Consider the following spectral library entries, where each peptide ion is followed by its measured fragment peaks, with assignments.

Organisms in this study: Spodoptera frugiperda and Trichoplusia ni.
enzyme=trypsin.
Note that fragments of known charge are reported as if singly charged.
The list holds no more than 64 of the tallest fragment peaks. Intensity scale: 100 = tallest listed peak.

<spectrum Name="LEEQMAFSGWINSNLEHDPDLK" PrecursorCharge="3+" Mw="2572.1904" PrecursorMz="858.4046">
<peaks>
  <pt mz="110.072" i="32" ion="imm(H)"/>
  <pt mz="120.081" i="87" ion="imm(F)"/>
  <pt mz="129.066" i="16"/>
  <pt mz="129.102" i="30" ion="y1-H2O+"/>
  <pt mz="130.086" i="20" ion="y1-NH3+"/>
  <pt mz="136.076" i="23"/>
  <pt mz="147.076" i="12"/>
  <pt mz="147.113" i="34" ion="y1+"/>
  <pt mz="159.091" i="31" ion="imm(W)"/>
  <pt mz="169.097" i="14"/>
  <pt mz="175.119" i="46"/>
  <pt mz="187.071" i="11"/>
  <pt mz="197.129" i="18"/>
  <pt mz="201.124" i="14"/>
  <pt mz="213.087" i="21" ion="int. DP"/>
  <pt mz="215.139" i="100" ion="a2+"/>
  <pt mz="231.116" i="13"/>
  <pt mz="233.129" i="19"/>
  <pt mz="240.098" i="29" ion="int. EQ-H2O"/>
  <pt mz="241.081" i="16"/>
  <pt mz="243.134" i="98" ion="b2+"/>
  <pt mz="244.108" i="15" ion="int. GW"/>
  <pt mz="249.124" i="36"/>
  <pt mz="258.109" i="29" ion="int. EQ"/>
  <pt mz="258.168" i="29"/>
  <pt mz="260.197" i="78" ion="y2+"/>
  <pt mz="277.118" i="26"/>
  <pt mz="288.203" i="15"/>
  <pt mz="316.113" i="21"/>
  <pt mz="319.111" i="26"/>
  <pt mz="326.171" i="12" ion="int. PDL"/>
  <pt mz="328.114" i="11" ion="int. DPD"/>
  <pt mz="331.142" i="24" ion="int. QMA"/>
  <pt mz="331.198" i="11"/>
  <pt mz="364.131" i="15"/>
  <pt mz="369.139" i="21"/>
  <pt mz="371.138" i="23"/>
  <pt mz="372.176" i="20" ion="b3+"/>
  <pt mz="376.150" i="84"/>
  <pt mz="447.189" i="15"/>
  <pt mz="472.278" i="93" ion="y4+"/>
  <pt mz="492.256" i="14"/>
  <pt mz="498.340" i="63"/>
  <pt mz="568.293" i="31"/>
  <pt mz="587.327" i="44"/>
  <pt mz="588.229" i="60"/>
  <pt mz="596.283" i="20"/>
  <pt mz="638.329" i="47"/>
  <pt mz="658.309" i="15"/>
  <pt mz="724.364" i="19" ion="y6+"/>
  <pt mz="767.372" i="42"/>
  <pt mz="795.379" i="23"/>
  <pt mz="810.330" i="12"/>
  <pt mz="835.448" i="14"/>
  <pt mz="853.410" i="25" ion="y7+"/>
  <pt mz="923.418" i="15"/>
  <pt mz="950.475" i="19"/>
  <pt mz="966.482" i="11" ion="y8+"/>
  <pt mz="1023.596" i="50"/>
  <pt mz="1037.506" i="23"/>
  <pt mz="1167.562" i="29" ion="y10+"/>
  <pt mz="1281.605" i="47" ion="y11+"/>
  <pt mz="1394.687" i="33" ion="y12+"/>
  <pt mz="1724.819" i="15" ion="y15+"/>
</peaks>
</spectrum>
Confidence: 0.99

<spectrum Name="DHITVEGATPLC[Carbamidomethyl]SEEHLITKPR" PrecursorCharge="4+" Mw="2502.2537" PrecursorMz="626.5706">
<peaks>
  <pt mz="110.072" i="27" ion="imm(H)"/>
  <pt mz="129.066" i="12" ion="int. GA"/>
  <pt mz="129.102" i="11"/>
  <pt mz="131.082" i="8"/>
  <pt mz="136.076" i="28"/>
  <pt mz="147.076" i="13"/>
  <pt mz="159.077" i="25"/>
  <pt mz="169.134" i="7"/>
  <pt mz="173.129" i="7" ion="int. TV-CO"/>
  <pt mz="175.072" i="8"/>
  <pt mz="175.119" i="27" ion="y1+"/>
  <pt mz="176.103" i="14"/>
  <pt mz="183.149" i="28" ion="int. PL-CO"/>
  <pt mz="186.088" i="12"/>
  <pt mz="192.102" i="8"/>
  <pt mz="197.128" i="7"/>
  <pt mz="201.123" i="8" ion="int. TV"/>
  <pt mz="211.144" i="12" ion="int. PL"/>
  <pt mz="247.107" i="9"/>
  <pt mz="253.093" i="45" ion="b2+"/>
  <pt mz="272.172" i="20" ion="y2+"/>
  <pt mz="287.135" i="50"/>
  <pt mz="317.193" i="30"/>
  <pt mz="366.177" i="20" ion="b3+"/>
  <pt mz="371.175" i="8" ion="int. PLC[Carbamidomethyl]"/>
  <pt mz="400.268" i="8" ion="y3+"/>
  <pt mz="432.222" i="13"/>
  <pt mz="439.230" i="10" ion="a4+"/>
  <pt mz="449.214" i="11" ion="b4-H2O+"/>
  <pt mz="450.202" i="8"/>
  <pt mz="467.225" i="14" ion="b4+"/>
  <pt mz="501.314" i="26" ion="y4+"/>
  <pt mz="545.305" i="37"/>
  <pt mz="548.284" i="18" ion="b5-H2O+"/>
  <pt mz="566.294" i="8" ion="b5+"/>
  <pt mz="614.399" i="33" ion="y5+"/>
  <pt mz="630.383" i="10"/>
  <pt mz="658.389" i="9"/>
  <pt mz="695.335" i="9" ion="b6+"/>
  <pt mz="715.409" i="59"/>
  <pt mz="727.482" i="21" ion="y6+"/>
  <pt mz="741.891" i="18" ion="y12++"/>
  <pt mz="742.404" i="11"/>
  <pt mz="752.356" i="25" ion="b7+"/>
  <pt mz="759.426" i="10"/>
  <pt mz="782.388" i="7"/>
  <pt mz="802.441" i="95"/>
  <pt mz="823.394" i="19" ion="b8+"/>
  <pt mz="830.431" i="8"/>
  <pt mz="853.349" i="14"/>
  <pt mz="864.542" i="17" ion="y7+"/>
  <pt mz="924.442" i="8" ion="b9+"/>
  <pt mz="949.441" i="8"/>
  <pt mz="965.506" i="82"/>
  <pt mz="993.588" i="11" ion="y8+"/>
  <pt mz="1075.556" i="23"/>
  <pt mz="1121.630" i="8"/>
  <pt mz="1140.625" i="12"/>
  <pt mz="1209.660" i="26" ion="y10+"/>
  <pt mz="1250.562" i="28"/>
  <pt mz="1352.664" i="12" ion="y11-NH3+"/>
  <pt mz="1369.689" i="69" ion="y11+"/>
  <pt mz="1484.602" i="8"/>
  <pt mz="1579.826" i="100" ion="y13+"/>
</peaks>
</spectrum>
Confidence: 0.99

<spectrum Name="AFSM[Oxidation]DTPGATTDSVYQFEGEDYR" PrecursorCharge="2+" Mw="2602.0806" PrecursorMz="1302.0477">
<peaks>
  <pt mz="120.081" i="11" ion="imm(F)"/>
  <pt mz="136.076" i="4" ion="imm(Y)"/>
  <pt mz="154.050" i="4"/>
  <pt mz="155.081" i="5" ion="int. PG"/>
  <pt mz="175.119" i="17" ion="y1+"/>
  <pt mz="191.118" i="10" ion="a2+"/>
  <pt mz="200.038" i="4"/>
  <pt mz="217.064" i="5" ion="int. SM[Oxidation]-H2O"/>
  <pt mz="217.082" i="5" ion="int. DT"/>
  <pt mz="219.113" i="9" ion="b2+"/>
  <pt mz="226.119" i="9" ion="int. PGA"/>
  <pt mz="235.075" i="19" ion="int. SM[Oxidation]"/>
  <pt mz="263.070" i="13" ion="int. M[Oxidation]D"/>
  <pt mz="286.104" i="4"/>
  <pt mz="288.136" i="10" ion="b3-H2O+"/>
  <pt mz="306.144" i="10" ion="b3+"/>
  <pt mz="309.156" i="6"/>
  <pt mz="321.156" i="5" ion="y2-NH3+"/>
  <pt mz="327.166" i="6" ion="int. TPGA"/>
  <pt mz="332.091" i="4" ion="int. SM[Oxidation]D-H2O"/>
  <pt mz="338.182" i="100" ion="y2+"/>
  <pt mz="346.106" i="4" ion="int. M[Oxidation]DT-H2O"/>
  <pt mz="350.101" i="26" ion="int. SM[Oxidation]D"/>
  <pt mz="364.118" i="7" ion="int. M[Oxidation]DT"/>
  <pt mz="369.141" i="4"/>
  <pt mz="387.152" i="5"/>
  <pt mz="433.137" i="8"/>
  <pt mz="435.170" i="9" ion="b4-H2O+"/>
  <pt mz="451.148" i="12" ion="int. SM[Oxidation]DT"/>
  <pt mz="453.214" i="10" ion="y3+"/>
  <pt mz="497.171" i="6" ion="int. FSM[Oxidation]D"/>
  <pt mz="504.182" i="6"/>
  <pt mz="525.233" i="5"/>
  <pt mz="543.242" i="14" ion="int. PGATTD"/>
  <pt mz="550.197" i="4" ion="b5-H2O+"/>
  <pt mz="568.205" i="4" ion="b5+"/>
  <pt mz="569.228" i="5"/>
  <pt mz="587.244" i="9"/>
  <pt mz="605.255" i="6" ion="b6-CH4SO+"/>
  <pt mz="606.237" i="4"/>
  <pt mz="612.263" i="4"/>
  <pt mz="639.273" i="33" ion="y5+"/>
  <pt mz="641.263" i="4" ion="a6+"/>
  <pt mz="651.244" i="8" ion="b6-H2O+"/>
  <pt mz="669.254" i="8" ion="b6+"/>
  <pt mz="711.331" i="5"/>
  <pt mz="750.306" i="4" ion="y6-H2O+"/>
  <pt mz="768.317" i="19" ion="y6+"/>
  <pt mz="915.383" i="30" ion="y7+"/>
  <pt mz="1026.421" i="8" ion="y8-NH3+"/>
  <pt mz="1043.442" i="17" ion="y8+"/>
  <pt mz="1206.507" i="42" ion="y9+"/>
  <pt mz="1305.579" i="8" ion="y10+"/>
  <pt mz="1392.607" i="28" ion="y11+"/>
  <pt mz="1394.594" i="4"/>
  <pt mz="1507.637" i="13" ion="y12+"/>
  <pt mz="1608.681" i="15" ion="y13+"/>
  <pt mz="1709.728" i="22" ion="y14+"/>
  <pt mz="1780.764" i="6" ion="y15+"/>
  <pt mz="1837.806" i="4"/>
  <pt mz="1838.783" i="5"/>
  <pt mz="1916.827" i="11" ion="y17-H2O+"/>
  <pt mz="1934.845" i="52" ion="y17+"/>
  <pt mz="1936.832" i="10"/>
</peaks>
</spectrum>
Confidence: 0.99

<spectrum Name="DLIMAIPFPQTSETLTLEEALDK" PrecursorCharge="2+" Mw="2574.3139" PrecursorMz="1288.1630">
<peaks>
  <pt mz="115.087" i="4"/>
  <pt mz="120.081" i="17" ion="imm(F)"/>
  <pt mz="129.102" i="10" ion="y1-H2O+"/>
  <pt mz="133.086" i="5"/>
  <pt mz="147.113" i="12" ion="y1+"/>
  <pt mz="175.119" i="11"/>
  <pt mz="183.112" i="4"/>
  <pt mz="199.180" i="5" ion="int. LI-CO"/>
  <pt mz="201.123" i="16" ion="a2+"/>
  <pt mz="203.085" i="11" ion="int. MA"/>
  <pt mz="217.134" i="19"/>
  <pt mz="226.118" i="23" ion="int. PQ"/>
  <pt mz="227.175" i="10" ion="int. LI"/>
  <pt mz="229.118" i="50" ion="b2+"/>
  <pt mz="243.132" i="4" ion="int. LE"/>
  <pt mz="245.130" i="25" ion="int. IM"/>
  <pt mz="255.133" i="5"/>
  <pt mz="262.140" i="13" ion="y2+"/>
  <pt mz="297.180" i="12"/>
  <pt mz="300.155" i="16" ion="int. ALD"/>
  <pt mz="316.169" i="19" ion="int. IMA"/>
  <pt mz="318.111" i="23"/>
  <pt mz="327.166" i="19" ion="int. PQT"/>
  <pt mz="342.202" i="96" ion="b3+"/>
  <pt mz="358.214" i="6" ion="int. LIM"/>
  <pt mz="368.217" i="16"/>
  <pt mz="375.225" i="4" ion="y3+"/>
  <pt mz="385.190" i="4"/>
  <pt mz="385.241" i="4"/>
  <pt mz="403.200" i="18"/>
  <pt mz="410.267" i="5"/>
  <pt mz="413.191" i="8"/>
  <pt mz="413.239" i="36"/>
  <pt mz="431.196" i="87"/>
  <pt mz="446.262" i="11" ion="y4+"/>
  <pt mz="457.248" i="6"/>
  <pt mz="468.286" i="5"/>
  <pt mz="473.244" i="56" ion="b4+"/>
  <pt mz="498.276" i="5"/>
  <pt mz="499.260" i="16"/>
  <pt mz="516.286" i="36" ion="a5+"/>
  <pt mz="525.229" i="4"/>
  <pt mz="543.236" i="5"/>
  <pt mz="544.280" i="100" ion="b5+"/>
  <pt mz="575.307" i="10" ion="y5+"/>
  <pt mz="657.369" i="4" ion="b6+"/>
  <pt mz="704.343" i="5" ion="y6+"/>
  <pt mz="739.360" i="5"/>
  <pt mz="757.370" i="4"/>
  <pt mz="817.426" i="5" ion="y7+"/>
  <pt mz="828.924" i="6" ion="y15-H2O++"/>
  <pt mz="829.412" i="4" ion="y15-NH3++"/>
  <pt mz="840.409" i="9"/>
  <pt mz="918.478" i="15" ion="y8+"/>
  <pt mz="1031.559" i="9" ion="y9+"/>
  <pt mz="1084.536" i="4"/>
  <pt mz="1132.603" i="19" ion="y10+"/>
  <pt mz="1261.661" i="4" ion="y11+"/>
  <pt mz="1348.688" i="8" ion="y12+"/>
  <pt mz="1449.736" i="21" ion="y13+"/>
  <pt mz="1674.822" i="40"/>
  <pt mz="1674.839" i="29" ion="y15+"/>
  <pt mz="1903.015" i="4"/>
  <pt mz="1918.964" i="68" ion="y17+"/>
</peaks>
</spectrum>
Confidence: 0.99

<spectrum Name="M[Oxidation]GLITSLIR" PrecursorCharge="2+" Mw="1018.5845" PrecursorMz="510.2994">
<peaks>
  <pt mz="110.072" i="12"/>
  <pt mz="113.071" i="6"/>
  <pt mz="116.071" i="3"/>
  <pt mz="120.081" i="18"/>
  <pt mz="129.102" i="12"/>
  <pt mz="130.087" i="5"/>
  <pt mz="136.076" i="15"/>
  <pt mz="141.066" i="10" ion="b2-CH4SO+"/>
  <pt mz="147.113" i="7"/>
  <pt mz="150.059" i="4"/>
  <pt mz="150.091" i="6"/>
  <pt mz="158.092" i="5" ion="y1-NH3+"/>
  <pt mz="173.129" i="4" ion="int. SL-CO"/>
  <pt mz="175.119" i="43" ion="y1+"/>
  <pt mz="177.069" i="13" ion="a2+"/>
  <pt mz="180.114" i="5"/>
  <pt mz="181.097" i="7"/>
  <pt mz="183.056" i="9"/>
  <pt mz="183.113" i="3" ion="int. SL-H2O"/>
  <pt mz="197.128" i="3" ion="int. IT-H2O"/>
  <pt mz="199.181" i="7" ion="int. LI-CO"/>
  <pt mz="201.123" i="7" ion="int. SL"/>
  <pt mz="205.064" i="49" ion="b2+"/>
  <pt mz="207.113" i="3"/>
  <pt mz="215.139" i="4" ion="int. IT"/>
  <pt mz="221.129" i="35"/>
  <pt mz="226.120" i="11"/>
  <pt mz="226.155" i="20"/>
  <pt mz="227.176" i="4" ion="int. LI"/>
  <pt mz="229.117" i="3"/>
  <pt mz="233.165" i="3"/>
  <pt mz="236.139" i="5"/>
  <pt mz="249.124" i="27"/>
  <pt mz="254.150" i="30" ion="b3-CH4SO+"/>
  <pt mz="263.143" i="13"/>
  <pt mz="271.177" i="10" ion="y2-NH3+"/>
  <pt mz="284.162" i="8" ion="int. ITS-H2O"/>
  <pt mz="288.203" i="9" ion="y2+"/>
  <pt mz="290.153" i="13" ion="a3+"/>
  <pt mz="294.182" i="5"/>
  <pt mz="300.137" i="4" ion="b3-H2O+"/>
  <pt mz="302.172" i="5" ion="int. ITS"/>
  <pt mz="318.148" i="56" ion="b3+"/>
  <pt mz="357.167" i="9"/>
  <pt mz="384.259" i="3" ion="y3-NH3+"/>
  <pt mz="387.264" i="4"/>
  <pt mz="397.245" i="3"/>
  <pt mz="401.288" i="5" ion="y3+"/>
  <pt mz="415.257" i="5" ion="int. LITS"/>
  <pt mz="441.775" i="4"/>
  <pt mz="488.320" i="22" ion="y4+"/>
  <pt mz="545.341" i="3"/>
  <pt mz="572.343" i="3" ion="y5-NH3+"/>
  <pt mz="589.367" i="89" ion="y5+"/>
  <pt mz="608.294" i="4"/>
  <pt mz="684.436" i="7" ion="y6-H2O+"/>
  <pt mz="690.377" i="4"/>
  <pt mz="702.451" i="100" ion="y6+"/>
  <pt mz="815.535" i="19" ion="y7+"/>
  <pt mz="843.489" i="3"/>
  <pt mz="872.557" i="25" ion="y8+"/>
  <pt mz="882.541" i="29"/>
  <pt mz="955.596" i="7"/>
  <pt mz="1002.563" i="5"/>
</peaks>
</spectrum>
Confidence: 0.99